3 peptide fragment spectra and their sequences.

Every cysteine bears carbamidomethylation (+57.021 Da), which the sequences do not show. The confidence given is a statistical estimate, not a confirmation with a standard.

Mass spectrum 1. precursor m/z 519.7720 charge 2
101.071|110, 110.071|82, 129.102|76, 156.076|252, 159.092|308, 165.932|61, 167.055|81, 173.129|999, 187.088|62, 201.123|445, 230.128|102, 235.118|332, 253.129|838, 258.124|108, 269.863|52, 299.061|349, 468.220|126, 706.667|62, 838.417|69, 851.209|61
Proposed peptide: TVAWISGAPH
Confidence: strong
Identified fragments: 173.129 = a2, 253.129 = y2, 201.123 = b2, 235.118 = y2-H2O, 159.092 = immonium W, 156.076 = y1, 468.220 = y5, 258.124 = int AW, 230.128 = int AW-CO, 110.071 = immonium H, 838.417 = y8

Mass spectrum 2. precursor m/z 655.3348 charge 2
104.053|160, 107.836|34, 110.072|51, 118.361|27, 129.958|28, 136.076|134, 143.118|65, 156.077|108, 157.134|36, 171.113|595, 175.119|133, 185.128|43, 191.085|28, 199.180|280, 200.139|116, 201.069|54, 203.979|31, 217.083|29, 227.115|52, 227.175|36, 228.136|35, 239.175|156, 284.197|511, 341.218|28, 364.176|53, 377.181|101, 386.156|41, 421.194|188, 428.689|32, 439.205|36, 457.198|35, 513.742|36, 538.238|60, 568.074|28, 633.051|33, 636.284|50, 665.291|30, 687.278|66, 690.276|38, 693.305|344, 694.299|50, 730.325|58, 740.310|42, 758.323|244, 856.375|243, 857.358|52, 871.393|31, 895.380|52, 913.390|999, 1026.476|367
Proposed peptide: VAIIGYGSQGHAH
Confidence: very strong
Identified fragments: 913.390 = y9, 171.113 = b2, 284.197 = b3, 1026.476 = y10, 693.305 = y7, 199.180 = int II-CO, 856.375 = y8, 421.194 = y4, 136.076 = immonium Y, 156.077 = y1, 143.118 = a2, 364.176 = y3, 227.115 = y2, 895.380 = y9-H2O, 110.072 = immonium H, 636.284 = y6, 185.128 = int AI, 157.134 = int AI-CO, 513.742 = y10^2, 227.175 = int II, 457.198 = y9^2, 428.689 = y8^2

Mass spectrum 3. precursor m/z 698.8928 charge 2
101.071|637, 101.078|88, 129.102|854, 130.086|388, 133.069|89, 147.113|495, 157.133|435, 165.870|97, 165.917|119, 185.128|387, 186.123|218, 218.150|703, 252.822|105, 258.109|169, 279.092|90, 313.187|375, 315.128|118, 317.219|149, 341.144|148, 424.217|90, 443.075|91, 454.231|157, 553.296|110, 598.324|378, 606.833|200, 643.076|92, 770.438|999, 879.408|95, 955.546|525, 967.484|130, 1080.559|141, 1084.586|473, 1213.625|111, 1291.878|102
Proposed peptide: ALQEGKPENIVAK
Confidence: very strong
Identified fragments: 770.438 = y7, 129.102 = y1-H2O, 218.150 = y2, 101.071 = immonium Q, 955.546 = y9, 147.113 = y1, 1084.586 = y10, 157.133 = a2, 130.086 = y1-NH3, 185.128 = b2, 598.324 = y11-NH3^2, 313.187 = b3, 186.123 = int GK, 606.833 = y11^2, 258.109 = int QE, 454.231 = int PENI, 317.219 = y3, 341.144 = int PEN, 1080.559 = b10, 967.484 = b9, 315.128 = int QEG, 553.296 = int PENIV, 424.217 = b4-H2O

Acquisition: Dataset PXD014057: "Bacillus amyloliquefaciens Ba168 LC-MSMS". Biological source: Bacillus amyloliquefaciens. Peptides were produced with trypsin as the protease. The instrument was Q Exactive.